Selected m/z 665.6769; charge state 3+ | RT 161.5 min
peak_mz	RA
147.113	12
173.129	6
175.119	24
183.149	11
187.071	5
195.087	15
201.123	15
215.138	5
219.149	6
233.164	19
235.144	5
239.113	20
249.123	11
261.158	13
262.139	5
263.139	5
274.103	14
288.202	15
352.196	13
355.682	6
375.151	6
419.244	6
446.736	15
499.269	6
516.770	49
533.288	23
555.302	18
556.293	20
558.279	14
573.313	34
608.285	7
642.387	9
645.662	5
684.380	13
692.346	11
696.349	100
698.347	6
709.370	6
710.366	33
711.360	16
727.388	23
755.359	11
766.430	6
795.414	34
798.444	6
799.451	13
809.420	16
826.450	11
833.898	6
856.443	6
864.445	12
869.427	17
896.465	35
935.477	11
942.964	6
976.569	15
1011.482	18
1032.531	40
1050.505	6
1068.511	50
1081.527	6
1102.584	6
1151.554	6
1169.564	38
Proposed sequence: HTIFGK[Carbamyl]VTGDTVYNMLR [0.99]
Calculated mass: 1994.0044 Da
Matched intensity: 61%
Cleavages seen: 15 of 16
Protein match: Spliceosome-associated protein CWC27 homolog (CWC27, Q6UX04)
Protein's organism: Homo sapiens
Assigned peaks: {"696.349": "y5", "1068.511": "y9", "1169.564": "y10", "896.465": "y7", "795.414": "y6", "710.366": "b6-NH3", "175.119": "y1", "533.288": "y4", "727.388": "b6", "239.113": "b2", "556.293": "b5", "233.164": "int. IF-CO", "1011.482": "y8", "809.420": "b7-NH3", "711.360": "y12-H2O²⁺", "201.123": "int. VT", "288.202": "y2", "274.103": "int. TGD", "261.158": "int. IF", "352.196": "b3", "826.450": "b7", "499.269": "b4", "709.370": "b6-H2O", "1081.527": "b10-H2O", "173.129": "int. VT-CO", "355.682": "b6-NH3²⁺", "419.244": "y3", "1151.554": "y10-H2O", "1050.505": "y9-H2O", "375.151": "int. TGDT", "215.138": "int. TI", "235.144": "int. VY-CO", "263.139": "int. VY"}

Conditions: The biological source of the sample is Homo sapiens. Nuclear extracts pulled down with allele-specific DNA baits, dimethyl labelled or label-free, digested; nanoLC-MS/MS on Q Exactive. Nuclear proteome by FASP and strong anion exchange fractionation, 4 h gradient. Sample details: strain: LoVo. enzyme=trypsin. Fragmentation was done with HCD.